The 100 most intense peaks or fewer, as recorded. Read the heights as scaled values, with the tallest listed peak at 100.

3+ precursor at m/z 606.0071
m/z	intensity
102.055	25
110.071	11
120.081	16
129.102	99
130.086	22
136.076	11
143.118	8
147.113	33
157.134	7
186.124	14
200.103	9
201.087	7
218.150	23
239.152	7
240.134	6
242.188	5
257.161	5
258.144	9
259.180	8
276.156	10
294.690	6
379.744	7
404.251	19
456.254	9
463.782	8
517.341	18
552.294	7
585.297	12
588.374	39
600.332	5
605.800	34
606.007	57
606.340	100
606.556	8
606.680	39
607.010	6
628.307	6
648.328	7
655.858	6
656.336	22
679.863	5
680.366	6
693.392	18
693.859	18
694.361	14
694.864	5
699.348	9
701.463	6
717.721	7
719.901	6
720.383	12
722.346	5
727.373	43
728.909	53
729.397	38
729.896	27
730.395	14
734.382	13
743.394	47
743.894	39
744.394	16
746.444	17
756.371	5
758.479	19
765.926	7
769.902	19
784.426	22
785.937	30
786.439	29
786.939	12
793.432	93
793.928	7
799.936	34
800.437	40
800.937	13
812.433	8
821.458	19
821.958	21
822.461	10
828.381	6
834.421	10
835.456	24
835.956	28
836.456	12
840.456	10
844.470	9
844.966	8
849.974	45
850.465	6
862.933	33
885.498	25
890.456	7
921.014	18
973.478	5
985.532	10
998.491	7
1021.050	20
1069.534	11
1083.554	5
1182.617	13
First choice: FRVNMLEGRPWVIAK (near certain, 99%)
Mods: none
Elemental formula: C84H134N24O19S
Calculated monoisotopic mass: 1814.9978 Da
Share of listed intensity explained: 39%
Source protein: Riboflavin biosynthesis protein RibD (Amuc_0813, B2UQB1)
Location: 152-166
Annotated peaks: y1 147.113 | y2 218.150 | y8++ 463.782 | b5 648.328 | b7 890.456 | b9++ 552.294 | b11++ 693.859 | b12++ 743.394 | b13++ 799.936 | b14++ 835.456 | y1-H2O 129.102 | y1-NH3 130.086 | b10-H2O 1182.617 | b12-H2O++ 734.382 | p-NH3+++ 600.332 | p+++ 606.007 | imm(E) 102.055 | imm(F) 120.081 | p+++ M+1 606.340 | b11++ M+1 694.361 | b11++ M+2 694.864 | b12++ M+1 743.894 | b12++ M+2 744.394 | b13++ M+1 800.437 | b13++ M+2 800.937 | b14++ M+1 835.956 | b14++ M+2 836.456

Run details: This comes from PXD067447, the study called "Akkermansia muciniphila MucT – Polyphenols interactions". The sample was taken from Akkermansia muciniphila ATCC BAA-835. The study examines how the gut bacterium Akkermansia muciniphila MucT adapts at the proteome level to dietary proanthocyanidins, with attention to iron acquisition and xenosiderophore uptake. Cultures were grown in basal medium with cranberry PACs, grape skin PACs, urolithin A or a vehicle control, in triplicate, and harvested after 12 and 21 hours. Digestion enzyme: trypsin. Acquisition: HCD on Orbitrap Exploris 480.